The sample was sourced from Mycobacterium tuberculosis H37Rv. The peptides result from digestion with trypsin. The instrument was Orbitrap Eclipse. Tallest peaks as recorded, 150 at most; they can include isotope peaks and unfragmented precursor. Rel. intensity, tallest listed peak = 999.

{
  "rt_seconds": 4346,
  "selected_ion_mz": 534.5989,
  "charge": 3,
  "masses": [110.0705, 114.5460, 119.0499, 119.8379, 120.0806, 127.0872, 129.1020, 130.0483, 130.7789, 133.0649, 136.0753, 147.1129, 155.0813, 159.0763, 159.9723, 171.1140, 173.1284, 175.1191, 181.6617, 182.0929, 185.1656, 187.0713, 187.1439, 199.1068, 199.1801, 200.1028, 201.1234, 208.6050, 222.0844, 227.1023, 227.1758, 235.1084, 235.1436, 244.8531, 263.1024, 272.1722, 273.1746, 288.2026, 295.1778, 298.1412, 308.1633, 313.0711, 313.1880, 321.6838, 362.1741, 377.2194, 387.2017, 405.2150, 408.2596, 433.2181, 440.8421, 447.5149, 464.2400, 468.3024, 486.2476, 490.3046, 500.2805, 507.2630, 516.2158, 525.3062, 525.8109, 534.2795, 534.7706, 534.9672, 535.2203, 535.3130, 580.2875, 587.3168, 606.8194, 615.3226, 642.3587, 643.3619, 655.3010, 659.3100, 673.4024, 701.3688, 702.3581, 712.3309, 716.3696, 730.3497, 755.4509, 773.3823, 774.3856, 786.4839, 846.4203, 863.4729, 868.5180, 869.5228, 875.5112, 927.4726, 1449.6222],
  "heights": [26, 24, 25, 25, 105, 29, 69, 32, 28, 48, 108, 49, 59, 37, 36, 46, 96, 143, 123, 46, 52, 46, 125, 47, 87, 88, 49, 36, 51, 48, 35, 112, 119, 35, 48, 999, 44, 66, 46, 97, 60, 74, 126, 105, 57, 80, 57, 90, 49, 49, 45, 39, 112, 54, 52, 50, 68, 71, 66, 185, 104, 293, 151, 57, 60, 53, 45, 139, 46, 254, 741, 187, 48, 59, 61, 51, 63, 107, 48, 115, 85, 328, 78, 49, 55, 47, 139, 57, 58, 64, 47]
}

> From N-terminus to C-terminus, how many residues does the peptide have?
Length: 15 residues.

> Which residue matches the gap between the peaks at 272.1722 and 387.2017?
The separation is 115.0295, consistent with aspartate (D) at residue mass 115.0269.

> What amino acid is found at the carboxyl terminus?
The residue is arginine (R).

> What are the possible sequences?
{"TIM[Oxidation]APEAVGESLDPR": "99%"}

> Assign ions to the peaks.
175.12: y1, 187.14: a2, 272.17: y2, 273.17: y2 isotope, 298.14: int. APE, 362.17: b3, 387.20: y3, 433.22: b4, 500.28: y4, 587.32: y5, 659.31: b6, 712.33: b7-H2O, 716.37: y6, 730.35: b7, 773.38: y7, 774.39: y7 isotope

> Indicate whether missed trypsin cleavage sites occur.
None present.